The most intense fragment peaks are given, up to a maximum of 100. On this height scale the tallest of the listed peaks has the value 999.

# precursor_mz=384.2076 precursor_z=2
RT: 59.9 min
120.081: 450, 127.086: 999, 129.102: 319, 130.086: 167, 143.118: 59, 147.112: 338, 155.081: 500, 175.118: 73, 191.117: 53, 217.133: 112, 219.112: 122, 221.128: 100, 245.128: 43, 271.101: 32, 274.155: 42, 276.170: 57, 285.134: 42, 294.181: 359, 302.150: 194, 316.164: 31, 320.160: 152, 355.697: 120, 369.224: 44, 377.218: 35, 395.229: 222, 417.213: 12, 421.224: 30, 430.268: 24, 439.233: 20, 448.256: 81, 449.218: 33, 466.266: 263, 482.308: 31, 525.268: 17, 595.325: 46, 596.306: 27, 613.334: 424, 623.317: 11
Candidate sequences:
#1 GPFATFK (prob. 0.99)
Modified residues: none; Precursor mass error: -0.9 ppm; Backbone bonds with an ion: 6 of 6; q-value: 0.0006; Source protein: WD repeat-containing protein 82 (WDR82, Q6UXN9); Location: 182-188; Taxon: Homo sapiens; Observed mass: 766.401 Da; Order not shown by the fragments: none
Fragment ions:
m/z 147.112: y1
m/z 294.181: y2
m/z 395.229: y3
m/z 466.266: y4
m/z 613.334: y5
m/z 355.697: y6++
m/z 155.081: b2
m/z 302.150: b3
m/z 129.102: y1-H2O
m/z 130.086: y1-NH3
m/z 276.170: y2-H2O
m/z 377.218: y3-H2O
m/z 448.256: y4-H2O
m/z 595.325: y5-H2O
m/z 596.306: y5-NH3
m/z 127.086: a2
m/z 274.155: a3
m/z 191.117: internal-FA-CO
m/z 217.133: internal-PF-CO
m/z 219.112: internal-FA
m/z 245.128: internal-PF
m/z 316.164: internal-PFA
m/z 320.160: internal-FAT
m/z 417.213: internal-PFAT
m/z 120.081: immonium F

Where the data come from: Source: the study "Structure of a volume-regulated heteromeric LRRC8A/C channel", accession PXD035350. The study covers Homo sapiens and Mus musculus. Protease for the digest: trypsin. Spectra were acquired on Orbitrap Exploris 480.